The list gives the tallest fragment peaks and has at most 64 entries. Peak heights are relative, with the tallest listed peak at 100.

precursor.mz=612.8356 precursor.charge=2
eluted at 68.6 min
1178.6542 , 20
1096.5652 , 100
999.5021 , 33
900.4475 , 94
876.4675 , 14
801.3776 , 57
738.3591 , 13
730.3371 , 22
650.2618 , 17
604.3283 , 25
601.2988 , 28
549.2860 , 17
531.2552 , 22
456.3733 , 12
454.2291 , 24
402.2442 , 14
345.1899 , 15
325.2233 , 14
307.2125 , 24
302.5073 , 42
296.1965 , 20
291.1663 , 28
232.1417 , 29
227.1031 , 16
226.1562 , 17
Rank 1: KPVVAEFYGSK (99%)
Chemical formula: C58H89N13O16
Calculated mass: 1223.6550 Da
Bonds covered: 8 of 10
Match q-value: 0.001
Protein match: Serotransferrin (TF, P02787)
Position in protein: 97-107
Neutral mass: 1223.657 Da
Peptide ends: one end was not made by the enzyme
Fragment matches:
1178.6542 , 20 "unknown"
1096.5652 , 100 "y10"
999.5021 , 33 "unknown"
900.4475 , 94 "y8"
876.4675 , 14 "unknown"
801.3776 , 57 "y7"
738.3591 , 13 "unknown"
730.3371 , 22 "y6"
650.2618 , 17 "unknown"
604.3283 , 25 "precursor-NH3++"
601.2988 , 28 "y5"
549.2860 , 17 "unknown"
531.2552 , 22 "unknown"
456.3733 , 12 "unknown"
454.2291 , 24 "y4"
402.2442 , 14 "unknown"
345.1899 , 15 "unknown"
325.2233 , 14 "b3"
307.2125 , 24 "b3-H2O"
302.5073 , 42 "unknown"
296.1965 , 20 "int PVV"
291.1663 , 28 "y3"
232.1417 , 29 "unknown"
227.1031 , 16 "unknown"
226.1562 , 17 "b2"

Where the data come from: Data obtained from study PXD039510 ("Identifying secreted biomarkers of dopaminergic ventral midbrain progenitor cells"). In terms of species, the sample is from Homo sapiens. Experimental condition: method: label-free LC-MS/MS, Q Exactive HF-X. Proteolysis: trypsin. MS/MS fragmentation: HCD.